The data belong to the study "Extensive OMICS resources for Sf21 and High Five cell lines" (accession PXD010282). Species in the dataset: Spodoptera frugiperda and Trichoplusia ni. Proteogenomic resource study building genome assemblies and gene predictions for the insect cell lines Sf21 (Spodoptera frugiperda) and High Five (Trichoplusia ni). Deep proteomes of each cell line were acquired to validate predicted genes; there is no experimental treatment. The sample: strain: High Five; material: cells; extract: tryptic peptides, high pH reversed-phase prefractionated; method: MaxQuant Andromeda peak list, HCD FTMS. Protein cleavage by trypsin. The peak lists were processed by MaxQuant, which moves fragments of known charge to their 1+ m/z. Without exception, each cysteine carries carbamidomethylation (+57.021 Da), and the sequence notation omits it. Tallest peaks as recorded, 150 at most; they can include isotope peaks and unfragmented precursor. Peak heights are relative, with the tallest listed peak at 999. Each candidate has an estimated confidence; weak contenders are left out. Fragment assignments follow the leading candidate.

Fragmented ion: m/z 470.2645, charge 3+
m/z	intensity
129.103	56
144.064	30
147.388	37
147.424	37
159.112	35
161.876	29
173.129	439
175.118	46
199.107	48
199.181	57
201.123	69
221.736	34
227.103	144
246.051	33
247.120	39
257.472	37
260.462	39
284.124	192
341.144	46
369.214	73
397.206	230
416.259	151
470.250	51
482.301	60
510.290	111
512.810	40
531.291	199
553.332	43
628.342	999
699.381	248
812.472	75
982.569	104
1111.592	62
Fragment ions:
y(1) +R	175.118
y(3) +QI	416.259
y(4) +D	531.291
y(5) +P	628.342
y(6) +A	699.381
y(7) +L	812.472
y(9) +GL	982.569
y(10) +E	1111.592
b(2) +TV	201.123
a(2)	173.129
int PE-28	199.107
int PE	227.103
int PEG	284.124
int PDQ	341.144
int PEGL	397.206
int PEGLL	510.290
Match: TVPEGLLAPDQIR (99%)
Monoisotopic mass: 1407.7722 Da; Precursor mass error: -0.4 ppm; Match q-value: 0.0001; Stretches of unproven order: T1-V2, G5-L6, Q11-I12